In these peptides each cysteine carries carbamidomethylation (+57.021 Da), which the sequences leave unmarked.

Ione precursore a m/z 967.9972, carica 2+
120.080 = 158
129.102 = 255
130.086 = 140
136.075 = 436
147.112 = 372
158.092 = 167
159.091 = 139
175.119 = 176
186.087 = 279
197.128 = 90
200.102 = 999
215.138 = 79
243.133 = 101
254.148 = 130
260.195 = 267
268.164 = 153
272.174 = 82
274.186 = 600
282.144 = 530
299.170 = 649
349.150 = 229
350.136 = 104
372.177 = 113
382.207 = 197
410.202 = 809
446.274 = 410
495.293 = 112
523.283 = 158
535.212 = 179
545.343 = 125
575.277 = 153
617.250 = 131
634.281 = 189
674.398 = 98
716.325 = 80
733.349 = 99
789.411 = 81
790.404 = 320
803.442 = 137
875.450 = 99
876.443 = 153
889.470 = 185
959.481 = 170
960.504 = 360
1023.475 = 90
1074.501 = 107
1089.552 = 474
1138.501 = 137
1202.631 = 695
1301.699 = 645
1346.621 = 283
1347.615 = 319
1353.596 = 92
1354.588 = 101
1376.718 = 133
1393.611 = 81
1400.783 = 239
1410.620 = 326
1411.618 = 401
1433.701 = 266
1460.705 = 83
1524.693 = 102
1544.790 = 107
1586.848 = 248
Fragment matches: 175.12 is y1, 274.19 is y2, 575.28 is y5, 790.40 is y7, 889.47 is y8, 960.50 is y9, 1089.55 is y10, 1202.63 is y11, 1301.70 is y12, 1400.78 is y13, 875.45 is y16²⁺, 186.09 is b2, 349.15 is b3, 535.21 is b5, 634.28 is b6, 733.35 is b7, 617.25 is b6-NH3, 716.33 is b7-NH3, 158.09 is a2, 959.48 is precursor-NH3²⁺, 350.14 is int(YGE), 136.08 is imm. Y
Putative peptide: NAYGEVVIEAVSKGEDVR (99%)
Modified residues: none; Molecular formula: C83H135N23O30; Intensity explained: 39%; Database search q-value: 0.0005; Order not shown by the fragments: N1-A2, G4-E5, S12-K13, G14-D16

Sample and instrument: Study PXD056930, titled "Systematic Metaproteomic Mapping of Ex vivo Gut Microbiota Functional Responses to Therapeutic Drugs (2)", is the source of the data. Sample details: organism: human gut metagenome; material: feces (ex vivo cultured gut microbiota). Enzymatic digestion was performed using trypsin. Instrument: Orbitrap Exploris 480, HCD.